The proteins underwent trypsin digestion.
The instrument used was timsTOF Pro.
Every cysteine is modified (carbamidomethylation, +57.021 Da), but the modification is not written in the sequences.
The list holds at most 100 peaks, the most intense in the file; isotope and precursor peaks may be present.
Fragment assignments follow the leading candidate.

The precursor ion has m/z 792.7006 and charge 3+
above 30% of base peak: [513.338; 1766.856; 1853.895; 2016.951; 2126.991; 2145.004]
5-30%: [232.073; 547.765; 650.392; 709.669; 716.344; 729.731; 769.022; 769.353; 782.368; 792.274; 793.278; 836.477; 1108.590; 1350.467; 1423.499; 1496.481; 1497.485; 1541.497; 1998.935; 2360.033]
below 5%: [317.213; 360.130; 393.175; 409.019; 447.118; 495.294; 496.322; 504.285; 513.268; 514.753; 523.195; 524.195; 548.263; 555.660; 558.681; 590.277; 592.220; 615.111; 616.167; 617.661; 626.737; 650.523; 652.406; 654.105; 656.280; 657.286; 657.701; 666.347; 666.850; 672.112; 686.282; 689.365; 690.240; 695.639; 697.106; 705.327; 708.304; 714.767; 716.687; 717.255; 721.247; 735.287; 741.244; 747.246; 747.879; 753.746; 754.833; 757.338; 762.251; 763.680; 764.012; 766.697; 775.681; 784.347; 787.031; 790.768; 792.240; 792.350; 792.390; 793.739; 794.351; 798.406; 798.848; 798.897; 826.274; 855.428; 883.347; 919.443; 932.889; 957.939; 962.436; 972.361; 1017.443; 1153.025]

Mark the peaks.
317.213 -> y3 +LGK, 513.338 -> y5 +PV, 650.392 -> y6 +H, 836.477 -> y7 +W, 666.347 -> y12^2+, 747.879 -> y13^2+ +Y, 798.406 -> y14^2+ +T, 855.428 -> y15^2+ +N, 1766.856 -> y16 +G, 1853.895 -> y17 +S, 2016.951 -> y18 +Y, 2145.004 -> y19 +Q, 1153.025 -> y20^2+ +C, 769.022 -> y20^3+, 232.073 -> b2 +AC, 360.130 -> b3 +Q, 523.195 -> b4 +Y, 496.322 -> y5-NH3, 1998.935 -> y18-H2O, 2126.991 -> y19-H2O, 592.220 -> b5-H2O, 626.737 -> b11-NH3^2+, 787.031 -> precursor-NH3^3+, 524.195 -> b4 iso1, 666.850 -> y12^2+ iso1, 769.353 -> y20^3+ iso1

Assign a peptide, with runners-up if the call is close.
* ACQYSGNTYSHGDVWHPVLGK	99%